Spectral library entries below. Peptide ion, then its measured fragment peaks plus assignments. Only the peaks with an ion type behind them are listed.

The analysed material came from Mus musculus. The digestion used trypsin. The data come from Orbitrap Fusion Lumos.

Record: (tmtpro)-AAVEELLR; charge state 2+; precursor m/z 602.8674
102.055 [20] [imm E];
112.087 [10] [imm R-NH3];
158.093 [17] [y1-NH3];
175.120 [100] [y1];
271.178 [17] [y2-NH3];
288.203 [9] [y2];
305.216 [14] [cleaved tag];
348.257 [7] [a1];
358.161 [8] [internal VEE];
372.178 [7] [internal EEL];
376.252 [18] [b1];
401.289 [28] [y3];
429.201 [8] [internal AVEE];
447.290 [22] [b2];
530.333 [39] [y4];
546.359 [29] [b3];
659.376 [6] [y5];
675.403 [38] [b4];
758.441 [7] [y6];
804.446 [74] [b5];
829.480 [17] [y7];
917.533 [19] [b6]
How sure: 99%

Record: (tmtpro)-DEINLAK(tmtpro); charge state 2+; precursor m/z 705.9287
305.217 [52] [cleaved tag];
420.246 [53] [b1];
451.321 [92] [y1];
522.362 [64] [y2];
549.288 [66] [b2];
634.380 [28] [a3];
635.442 [37] [y3];
662.369 [38] [b3];
776.413 [100] [b4];
889.503 [41] [b5];
960.534 [44] [b6]
How sure: 99%

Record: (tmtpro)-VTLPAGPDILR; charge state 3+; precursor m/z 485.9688
141.103 [38] [internal PA-CO];
155.082 [3] [internal GP];
158.094 [4] [y1-NH3];
169.098 [21] [internal PA];
175.120 [39] [y1];
213.088 [20] [internal PD];
226.120 [12] [internal PAG];
270.110 [18] [internal GPD];
271.178 [6] [y2-NH3];
288.205 [6] [y2];
305.215 [15] [cleaved tag];
307.189 [8] [y5^2];
326.172 [6] [internal PDI];
341.147 [5] [internal AGPD];
376.291 [21] [a1];
383.191 [4] [internal GPDI];
401.289 [33] [y3];
404.285 [73] [b1];
438.200 [6] [internal PAGPD];
477.340 [6] [a2];
505.332 [100] [b2];
516.314 [19] [y4];
590.424 [11] [a3];
600.407 [14] [b3-H2O];
613.369 [17] [y5];
618.418 [45] [b3];
653.369 [8] [y6-NH3];
670.391 [60] [y6];
741.429 [61] [y7];
786.504 [4] [b5];
838.484 [35] [y8]
How sure: 99%

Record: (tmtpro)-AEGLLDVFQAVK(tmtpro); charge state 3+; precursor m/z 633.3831
101.072 [5] [imm Q];
102.057 [2] [imm E];
120.081 [51] [imm F];
172.108 [3] [internal QA-CO];
200.103 [4] [internal QA];
229.119 [14] [internal LD];
276.137 [12] [internal FQ];
305.216 [5] [cleaved tag];
347.173 [5] [internal FQA];
376.253 [9] [b1];
451.322 [53] [y1];
505.298 [8] [b2];
550.390 [35] [y2];
562.318 [36] [b3];
621.430 [30] [y3];
647.410 [8] [a4];
657.396 [4] [b4-H2O];
675.402 [73] [b4];
732.464 [10] [y4-NH3];
749.489 [6] [y4];
788.484 [11] [b5];
896.555 [3] [y5];
903.513 [100] [b6];
1002.585 [18] [b7]
How sure: 99%

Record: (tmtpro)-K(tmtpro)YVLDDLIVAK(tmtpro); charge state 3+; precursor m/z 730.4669
136.077 [7] [imm Y];
305.216 [17] [cleaved tag];
369.264 [7] [b1^2];
450.795 [11] [b2^2];
451.321 [46] [y1];
500.332 [9] [b3^2];
522.362 [42] [y2];
556.873 [7] [b4^2];
614.388 [15] [b5^2];
621.427 [33] [y3];
671.898 [100] [b6^2];
728.441 [40] [b7^2];
734.514 [12] [y4];
784.986 [14] [b8^2];
847.594 [5] [y5];
900.592 [5] [b2];
962.632 [4] [y6];
1342.802 [11] [b6]
How sure: 99%